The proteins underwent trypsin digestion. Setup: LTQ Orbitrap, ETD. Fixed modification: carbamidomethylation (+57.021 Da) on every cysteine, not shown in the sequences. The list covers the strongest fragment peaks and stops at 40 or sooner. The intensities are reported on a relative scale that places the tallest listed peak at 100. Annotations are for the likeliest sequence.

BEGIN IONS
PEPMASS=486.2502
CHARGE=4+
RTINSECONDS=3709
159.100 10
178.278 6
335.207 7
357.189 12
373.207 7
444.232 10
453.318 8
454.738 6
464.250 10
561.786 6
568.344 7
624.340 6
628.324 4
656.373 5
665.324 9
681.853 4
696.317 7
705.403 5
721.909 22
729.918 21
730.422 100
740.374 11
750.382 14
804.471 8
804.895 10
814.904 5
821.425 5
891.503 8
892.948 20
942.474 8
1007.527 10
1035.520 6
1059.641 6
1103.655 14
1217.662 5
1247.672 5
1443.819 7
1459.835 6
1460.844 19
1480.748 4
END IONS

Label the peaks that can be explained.
159.100 z1 | 444.232 z4 | 696.317 z6 | 454.738 z8 2+ | 561.786 z10 2+ | 740.374 z13 2+ | 804.895 z14 2+ | 335.207 c3 | 464.250 c4 | 665.324 c6 | 821.425 c7 | 1035.520 c9 | 1247.672 c11 | 624.340 c11 2+ | 681.853 c12 2+ | 750.382 c13 2+ | 814.904 c14 2+ | 892.948 c16 2+ | 1480.748 z13+H

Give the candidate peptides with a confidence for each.
- FVAENSRDVLVDHEGVR - 0.99

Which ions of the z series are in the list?
z1, z4, z6, z8, z10, z13 and z14.

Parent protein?
Queuosine 5'-phosphate N-glycosylase/hydrolase (QNG1, G3X8U3), residues 13 to 29.

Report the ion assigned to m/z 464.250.
m/z 464.250 corresponds to c4, i.e. the first 4 residues (FVAE), charge 1+.

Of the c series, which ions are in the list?
c3, c4, c6, c7, c9, c11, c12, c13, c14 and c16.